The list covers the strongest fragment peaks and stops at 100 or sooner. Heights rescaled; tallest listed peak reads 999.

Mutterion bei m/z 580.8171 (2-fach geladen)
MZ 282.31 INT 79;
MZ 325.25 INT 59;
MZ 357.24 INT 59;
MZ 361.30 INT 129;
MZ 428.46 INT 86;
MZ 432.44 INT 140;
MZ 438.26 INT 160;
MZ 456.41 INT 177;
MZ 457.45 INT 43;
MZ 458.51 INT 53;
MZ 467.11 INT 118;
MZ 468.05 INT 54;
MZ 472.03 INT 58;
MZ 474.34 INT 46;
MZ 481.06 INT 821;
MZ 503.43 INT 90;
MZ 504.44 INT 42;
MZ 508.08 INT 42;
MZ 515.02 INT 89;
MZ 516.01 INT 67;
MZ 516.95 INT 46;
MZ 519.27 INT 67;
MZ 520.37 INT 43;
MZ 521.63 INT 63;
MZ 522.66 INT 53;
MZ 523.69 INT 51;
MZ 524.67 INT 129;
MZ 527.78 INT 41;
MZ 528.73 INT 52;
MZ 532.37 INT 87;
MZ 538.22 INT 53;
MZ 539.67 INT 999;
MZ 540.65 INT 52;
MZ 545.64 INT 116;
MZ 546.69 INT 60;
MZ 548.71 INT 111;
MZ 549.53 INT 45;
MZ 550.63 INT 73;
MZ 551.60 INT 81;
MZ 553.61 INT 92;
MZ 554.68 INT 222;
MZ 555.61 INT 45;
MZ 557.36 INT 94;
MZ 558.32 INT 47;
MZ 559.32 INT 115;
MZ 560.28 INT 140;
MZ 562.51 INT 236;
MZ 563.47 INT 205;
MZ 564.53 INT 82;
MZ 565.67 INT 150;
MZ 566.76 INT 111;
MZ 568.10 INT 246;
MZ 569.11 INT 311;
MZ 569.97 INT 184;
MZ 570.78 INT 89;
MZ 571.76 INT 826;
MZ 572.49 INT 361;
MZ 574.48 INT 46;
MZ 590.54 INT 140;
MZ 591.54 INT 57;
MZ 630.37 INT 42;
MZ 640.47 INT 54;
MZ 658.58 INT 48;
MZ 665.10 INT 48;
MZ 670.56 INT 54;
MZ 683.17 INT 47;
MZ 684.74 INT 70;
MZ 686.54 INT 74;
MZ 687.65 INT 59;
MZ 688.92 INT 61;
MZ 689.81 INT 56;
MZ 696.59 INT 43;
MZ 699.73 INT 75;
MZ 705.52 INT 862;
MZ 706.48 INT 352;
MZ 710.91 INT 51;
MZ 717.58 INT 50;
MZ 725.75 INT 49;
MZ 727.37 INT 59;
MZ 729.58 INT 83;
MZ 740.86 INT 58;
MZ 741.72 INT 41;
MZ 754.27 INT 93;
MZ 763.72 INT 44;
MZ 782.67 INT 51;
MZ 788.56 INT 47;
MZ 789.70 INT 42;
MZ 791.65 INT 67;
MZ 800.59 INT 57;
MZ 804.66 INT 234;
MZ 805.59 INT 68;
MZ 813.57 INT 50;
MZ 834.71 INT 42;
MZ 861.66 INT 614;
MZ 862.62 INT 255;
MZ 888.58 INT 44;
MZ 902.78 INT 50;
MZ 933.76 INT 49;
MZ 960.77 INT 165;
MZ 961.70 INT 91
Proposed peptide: LSVGVDSAASVR
Estimated confidence: almost certain, 99%
Mods: none
Monoisotopic mass: 1159.6197 Da
Share of listed intensity explained: 44%
Bonds covered: 9 of 11
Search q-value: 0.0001
Observed mass: 1159.620 Da
Stretches of unproven order: S10-R12
Fragment assignments: y7 at 705.52; precursor-H2O²⁺ at 571.76; y10²⁺ at 481.06; y9 at 861.66; y7 M+1 at 706.48; y9 M+1 at 862.62; y8 at 804.66; b5 at 456.41; y10 at 960.77; y6 at 590.54; y4 at 432.44; y3 at 361.30; y11²⁺ at 524.67; y10 M+1 at 961.70; y5 at 503.43; a5 at 428.46; b8 at 729.58; b3-H2O at 282.31; y8 M+1 at 805.59; y6 M+1 at 591.54; b9 at 800.59; b7-H2O at 640.47; b9-H2O at 782.67; b7 at 658.58; b5 M+1 at 457.45

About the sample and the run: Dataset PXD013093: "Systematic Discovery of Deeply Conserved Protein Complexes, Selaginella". Species sampled: Selaginella moellendorffii. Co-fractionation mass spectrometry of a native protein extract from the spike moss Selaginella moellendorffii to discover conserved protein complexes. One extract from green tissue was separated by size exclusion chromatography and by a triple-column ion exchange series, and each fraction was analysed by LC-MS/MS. Sample details: run type: fraction series; material: green tissue; extract: native protein extract, size exclusion chromatography; fraction: SEC fraction 20. Proteolysis: trypsin. Data acquired on Orbitrap Fusion Lumos. Fragment m/z values are accurate only to about 0.5.